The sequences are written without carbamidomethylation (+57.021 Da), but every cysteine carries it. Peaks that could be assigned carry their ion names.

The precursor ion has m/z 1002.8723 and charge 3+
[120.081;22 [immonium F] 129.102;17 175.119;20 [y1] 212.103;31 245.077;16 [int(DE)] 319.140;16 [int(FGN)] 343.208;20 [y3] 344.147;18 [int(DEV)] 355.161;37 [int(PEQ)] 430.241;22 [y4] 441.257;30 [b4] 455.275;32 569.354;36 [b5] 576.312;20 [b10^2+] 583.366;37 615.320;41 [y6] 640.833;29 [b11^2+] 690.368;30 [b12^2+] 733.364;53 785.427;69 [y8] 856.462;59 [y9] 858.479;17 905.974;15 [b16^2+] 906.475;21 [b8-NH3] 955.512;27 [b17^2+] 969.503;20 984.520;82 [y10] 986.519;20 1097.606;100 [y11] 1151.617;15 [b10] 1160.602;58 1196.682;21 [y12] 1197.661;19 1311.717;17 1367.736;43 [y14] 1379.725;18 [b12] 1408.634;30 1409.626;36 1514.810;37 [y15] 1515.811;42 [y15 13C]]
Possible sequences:
1. RANVKPEQIDEVIFGNVIQAGLGQSPAR: 0.99
Modifications: none; Molecular formula: C131H216N40O41; Theoretical neutral mass: 3005.6047 Da; Explained intensity: 70%; Bond coverage: 16 of 27; Observed mass: 3005.595 Da

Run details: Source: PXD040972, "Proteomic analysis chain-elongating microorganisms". A chain-elongating enrichment culture dominated by Clostridium kluyveri was grown in batch bioreactors with ethanol as the only substrate (or with added acetate or butyrate) to test whether the catabolic stoichiometry shifts, for example to direct ethanol-to-hexanoate conversion. Whole-cell shotgun proteomics compared biomass from the inoculum with samples taken at the start of later metabolic phases of the ethanol-only batch, each injected in technical replicate. Sample conditions: organism: Clostridium kluyveri-dominated enrichment culture; material: cell pellet; medium: mineral medium. Proteins were proteolysed with trypsin. Spectra were recorded on Q Exactive using HCD fragmentation.